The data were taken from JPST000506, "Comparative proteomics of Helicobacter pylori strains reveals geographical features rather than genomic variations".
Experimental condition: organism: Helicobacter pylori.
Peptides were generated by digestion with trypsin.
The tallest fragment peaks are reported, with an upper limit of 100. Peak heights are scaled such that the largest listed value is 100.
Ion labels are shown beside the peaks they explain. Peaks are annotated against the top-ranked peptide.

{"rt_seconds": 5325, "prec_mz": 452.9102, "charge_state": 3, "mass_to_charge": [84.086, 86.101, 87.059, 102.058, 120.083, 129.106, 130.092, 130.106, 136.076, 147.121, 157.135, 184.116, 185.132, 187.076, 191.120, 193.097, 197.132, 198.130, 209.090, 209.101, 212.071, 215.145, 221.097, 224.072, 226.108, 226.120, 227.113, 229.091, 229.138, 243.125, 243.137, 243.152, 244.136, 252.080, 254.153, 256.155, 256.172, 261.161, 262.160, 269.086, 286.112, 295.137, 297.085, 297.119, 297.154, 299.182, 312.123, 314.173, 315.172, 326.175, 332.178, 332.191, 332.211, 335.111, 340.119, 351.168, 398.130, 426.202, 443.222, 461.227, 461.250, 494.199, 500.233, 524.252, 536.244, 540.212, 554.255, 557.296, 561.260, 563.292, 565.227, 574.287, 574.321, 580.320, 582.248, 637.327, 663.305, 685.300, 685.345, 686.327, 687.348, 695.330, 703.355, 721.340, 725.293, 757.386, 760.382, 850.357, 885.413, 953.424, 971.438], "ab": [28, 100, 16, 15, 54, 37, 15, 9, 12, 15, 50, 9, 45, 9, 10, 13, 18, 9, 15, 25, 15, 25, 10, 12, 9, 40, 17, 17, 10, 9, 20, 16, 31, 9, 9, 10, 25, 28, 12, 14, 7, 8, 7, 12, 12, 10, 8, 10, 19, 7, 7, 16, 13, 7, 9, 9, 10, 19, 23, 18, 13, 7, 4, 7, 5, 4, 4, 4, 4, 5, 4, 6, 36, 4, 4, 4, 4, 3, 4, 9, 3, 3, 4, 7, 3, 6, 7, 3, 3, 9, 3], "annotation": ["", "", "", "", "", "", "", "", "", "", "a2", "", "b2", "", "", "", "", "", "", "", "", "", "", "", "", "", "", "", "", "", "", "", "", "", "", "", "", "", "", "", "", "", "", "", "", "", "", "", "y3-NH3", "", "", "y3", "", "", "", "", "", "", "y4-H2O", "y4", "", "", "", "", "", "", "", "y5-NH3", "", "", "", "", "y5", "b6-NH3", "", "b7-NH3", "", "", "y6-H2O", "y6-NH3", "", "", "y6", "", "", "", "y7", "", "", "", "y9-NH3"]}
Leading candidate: ALALNNGEIEANK
Confidence in the match: 98%
Modified residues: none; Protein: Adenosine deaminase (HP_0267, O25046); Position in protein: 357-369